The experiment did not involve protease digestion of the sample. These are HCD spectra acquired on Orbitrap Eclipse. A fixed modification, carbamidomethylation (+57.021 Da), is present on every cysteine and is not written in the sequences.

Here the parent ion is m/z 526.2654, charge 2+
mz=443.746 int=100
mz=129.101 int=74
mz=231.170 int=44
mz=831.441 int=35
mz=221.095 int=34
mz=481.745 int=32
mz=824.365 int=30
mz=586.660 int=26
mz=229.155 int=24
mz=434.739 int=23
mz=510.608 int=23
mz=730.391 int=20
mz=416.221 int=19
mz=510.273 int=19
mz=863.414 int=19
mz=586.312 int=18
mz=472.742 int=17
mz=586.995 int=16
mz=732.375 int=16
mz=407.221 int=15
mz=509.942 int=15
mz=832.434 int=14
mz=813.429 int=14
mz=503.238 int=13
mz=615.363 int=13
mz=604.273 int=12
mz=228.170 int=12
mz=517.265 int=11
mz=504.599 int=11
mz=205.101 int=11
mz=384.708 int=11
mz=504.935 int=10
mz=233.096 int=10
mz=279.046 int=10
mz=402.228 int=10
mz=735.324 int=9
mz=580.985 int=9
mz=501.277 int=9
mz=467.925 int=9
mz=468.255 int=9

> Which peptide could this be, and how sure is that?
1) VKKCVDTMA, probability 0.99

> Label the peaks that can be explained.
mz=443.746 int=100 ?
mz=129.101 int=74 ?
mz=231.170 int=44 ?
mz=831.441 int=35 b7
mz=221.095 int=34 y2
mz=481.745 int=32 b8 2+
mz=824.365 int=30 y7
mz=586.660 int=26 ?
mz=229.155 int=24 ?
mz=434.739 int=23 ?
mz=510.608 int=23 ?
mz=730.391 int=20 b6
mz=416.221 int=19 b7 2+
mz=510.273 int=19 ?
mz=863.414 int=19 ?
mz=586.312 int=18 ?
mz=472.742 int=17 b8-H2O 2+
mz=586.995 int=16 ?
mz=732.375 int=16 ?
mz=407.221 int=15 b7-H2O 2+
mz=509.942 int=15 ?
mz=832.434 int=14 ?
mz=813.429 int=14 b7-H2O
mz=503.238 int=13 ?
mz=615.363 int=13 b5
mz=604.273 int=12 ?
mz=228.170 int=12 b2
mz=517.265 int=11 precursor-H2O 2+
mz=504.599 int=11 ?
mz=205.101 int=11 ?
mz=384.708 int=11 ?
mz=504.935 int=10 ?
mz=233.096 int=10 ?
mz=279.046 int=10 ?
mz=402.228 int=10 ?
mz=735.324 int=9 ?
mz=580.985 int=9 ?
mz=501.277 int=9 ?
mz=467.925 int=9 ?
mz=468.255 int=9 ?

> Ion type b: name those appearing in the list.
b2, b5, b6, b7 and b8.

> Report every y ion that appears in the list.
y2 and y7.